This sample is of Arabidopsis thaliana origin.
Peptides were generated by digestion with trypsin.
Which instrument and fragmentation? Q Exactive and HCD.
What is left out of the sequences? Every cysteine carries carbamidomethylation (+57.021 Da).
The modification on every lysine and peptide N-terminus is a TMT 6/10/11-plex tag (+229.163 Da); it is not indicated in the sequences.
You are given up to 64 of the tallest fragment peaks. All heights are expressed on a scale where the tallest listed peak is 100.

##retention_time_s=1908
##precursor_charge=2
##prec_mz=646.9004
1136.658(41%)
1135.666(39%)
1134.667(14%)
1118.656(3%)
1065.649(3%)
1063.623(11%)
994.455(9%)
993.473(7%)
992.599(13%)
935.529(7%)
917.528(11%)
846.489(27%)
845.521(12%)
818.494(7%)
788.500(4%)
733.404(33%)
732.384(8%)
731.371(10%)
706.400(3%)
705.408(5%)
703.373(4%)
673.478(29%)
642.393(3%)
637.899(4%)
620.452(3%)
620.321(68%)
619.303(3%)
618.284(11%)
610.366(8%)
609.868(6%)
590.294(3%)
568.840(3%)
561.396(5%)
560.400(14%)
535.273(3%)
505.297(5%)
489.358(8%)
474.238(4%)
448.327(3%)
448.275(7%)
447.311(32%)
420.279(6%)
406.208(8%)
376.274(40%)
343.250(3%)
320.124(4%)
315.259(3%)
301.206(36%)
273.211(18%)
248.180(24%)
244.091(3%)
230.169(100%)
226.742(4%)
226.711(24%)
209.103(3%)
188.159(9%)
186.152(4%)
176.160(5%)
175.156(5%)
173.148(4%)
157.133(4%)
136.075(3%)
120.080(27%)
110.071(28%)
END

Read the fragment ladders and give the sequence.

A neutral mass of 1291.786 Da follows from the precursor at m/z 646.9004 with charge 2+.

Beginning at water plus a proton (19.018), read the y ions from the C-terminus:
y1 376.274: +357.256 = K(+229.16)
y2 447.311: +71.037 = A
y3 560.400: +113.089 = L/I
y4 673.478: +113.078 = L/I
y5 788.500: +115.022 = D
y6 845.521: +57.021 = G
y7 992.599: +147.078 = F
Delta mass, final y ion to intact peptide (MH+): 300.19 = A with the terminal +229.16

The b series is read from the N-terminus and starts from a proton (1.007):
b1 301.206: +300.199 = A with the terminal +229.16
b2 448.275: +147.069 = F
b3 505.297: +57.022 = G
b4 620.321: +115.024 = D
b5 733.404: +113.083 = L/I
b6 846.489: +113.085 = L/I
b7 917.528: +71.039 = A
From the end of the b ladder to the whole peptide (MH+, less water): 357.25 = K(+229.16)

The matched peptide reads AFGDLIAK and has a calculated mass of 1291.791 Da. These steps cannot tell L from I.

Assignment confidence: 99%
Peaks accounted for: 120.080 [immonium F]; 230.169 [intact tag]; 273.211 [a1]; 301.206 [b1]; 320.124 [FGD internal]; 376.274 [y1]; 420.279 [a2]; 447.311 [y2]; 448.275 [b2]; 505.297 [b3]; 560.400 [y3]; 561.396 [y3 13C]; 620.321 [b4]; 637.899 [parent-H2O++]; 673.478 [y4]; 705.408 [a5]; 706.400 [a5 13C]; 733.404 [b5]; 788.500 [y5]; 818.494 [a6]; 845.521 [y6]; 846.489 [b6]; 917.528 [b7]; 992.599 [y7]